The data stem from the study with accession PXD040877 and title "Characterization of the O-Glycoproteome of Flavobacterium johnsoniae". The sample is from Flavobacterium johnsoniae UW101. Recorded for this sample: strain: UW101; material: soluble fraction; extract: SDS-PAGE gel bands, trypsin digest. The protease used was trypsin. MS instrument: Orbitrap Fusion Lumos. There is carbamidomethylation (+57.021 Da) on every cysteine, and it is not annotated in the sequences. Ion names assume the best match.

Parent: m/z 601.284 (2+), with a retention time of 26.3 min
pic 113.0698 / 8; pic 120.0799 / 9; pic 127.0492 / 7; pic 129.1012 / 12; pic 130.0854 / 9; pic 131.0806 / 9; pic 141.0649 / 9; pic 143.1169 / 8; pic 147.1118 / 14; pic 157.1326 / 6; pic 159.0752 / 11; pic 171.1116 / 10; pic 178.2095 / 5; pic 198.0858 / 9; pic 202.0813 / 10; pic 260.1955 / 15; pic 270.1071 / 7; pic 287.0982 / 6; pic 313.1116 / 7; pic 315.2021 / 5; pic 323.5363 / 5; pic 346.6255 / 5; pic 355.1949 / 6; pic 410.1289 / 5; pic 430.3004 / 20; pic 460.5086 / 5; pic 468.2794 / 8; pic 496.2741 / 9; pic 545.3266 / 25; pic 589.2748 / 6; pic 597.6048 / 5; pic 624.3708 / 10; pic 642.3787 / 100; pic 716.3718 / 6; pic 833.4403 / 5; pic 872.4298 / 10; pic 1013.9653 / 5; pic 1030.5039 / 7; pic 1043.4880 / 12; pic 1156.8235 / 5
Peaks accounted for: 147.1118 = y(1) +K | 260.1955 = y(2) +L | 430.3004 = y(4) +GL | 545.3266 = y(5) +N(deam) | 642.3787 = y(6) +P | 872.4298 = y(8) +DD | 1043.4880 = y(10) +GN | 159.0752 = b(2) +GT | 129.1012 = y(1)-H2O | 130.0854 = y(1)-NH3 | 141.0649 = b(2)-H2O | 198.0858 = b(3)-H2O | 313.1116 = b(4)-NH3 | 131.0806 = a(2) | 143.1169 = internal-GL-CO | 171.1116 = internal-GL | 270.1071 = internal-PN(deam)G | 287.0982 = internal-GND | 496.2741 = internal-PN(deam)GLL
Call: GTGNDDPN(deam)GLLK - 99%
Mods: deamidation on N8; Share of listed intensity explained: 69%; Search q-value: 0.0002; Protein match: RagB/SusD domain protein (Fjoh_1561, A5FJL9); Residues: 360-371; Organism: Flavobacterium johnsoniae; Neutral mass: 1200.553 Da; Residues the ladder does not order: G1-T2, G3-N4, G9-L10